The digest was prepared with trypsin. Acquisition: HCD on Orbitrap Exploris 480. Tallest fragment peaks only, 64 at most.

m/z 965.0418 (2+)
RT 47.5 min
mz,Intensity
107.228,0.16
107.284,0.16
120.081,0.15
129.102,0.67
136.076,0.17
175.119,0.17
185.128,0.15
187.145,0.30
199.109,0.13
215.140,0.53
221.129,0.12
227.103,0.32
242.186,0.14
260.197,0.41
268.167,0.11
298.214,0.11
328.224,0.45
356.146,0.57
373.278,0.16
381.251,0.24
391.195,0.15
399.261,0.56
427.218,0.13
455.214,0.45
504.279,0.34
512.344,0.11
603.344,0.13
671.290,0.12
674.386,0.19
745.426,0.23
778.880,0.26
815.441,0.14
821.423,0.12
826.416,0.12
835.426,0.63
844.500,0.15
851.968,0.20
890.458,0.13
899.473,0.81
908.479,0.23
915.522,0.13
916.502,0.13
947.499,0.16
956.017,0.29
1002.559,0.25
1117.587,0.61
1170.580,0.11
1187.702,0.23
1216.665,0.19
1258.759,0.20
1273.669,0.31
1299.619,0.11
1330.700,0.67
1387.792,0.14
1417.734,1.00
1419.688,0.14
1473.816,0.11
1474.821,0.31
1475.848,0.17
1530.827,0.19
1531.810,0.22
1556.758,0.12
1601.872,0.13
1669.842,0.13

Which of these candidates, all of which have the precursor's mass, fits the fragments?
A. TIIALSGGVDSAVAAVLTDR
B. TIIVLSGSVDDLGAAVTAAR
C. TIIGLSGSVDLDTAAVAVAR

(A)

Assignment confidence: 99%
Annotated peaks: 1417.73 -> y15+, 1330.70 -> y14+, 1117.59 -> y11+, 399.26 -> b4+, 215.14 -> b2+, 328.22 -> b3+, 504.28 -> y4+, 1273.67 -> y13+, 187.15 -> a2+, 1002.56 -> y10+, 381.25 -> b4-H2O+, 745.43 -> y7+, 1530.83 -> y16+, 1216.67 -> y12+, 674.39 -> y6+, 175.12 -> y1+, 185.13 -> int(IA), 844.50 -> y8+, 391.20 -> y3+, 603.34 -> y5+, 1601.87 -> y17+, 915.52 -> y9+, 512.34 -> b5+, 298.21 -> int(IIA)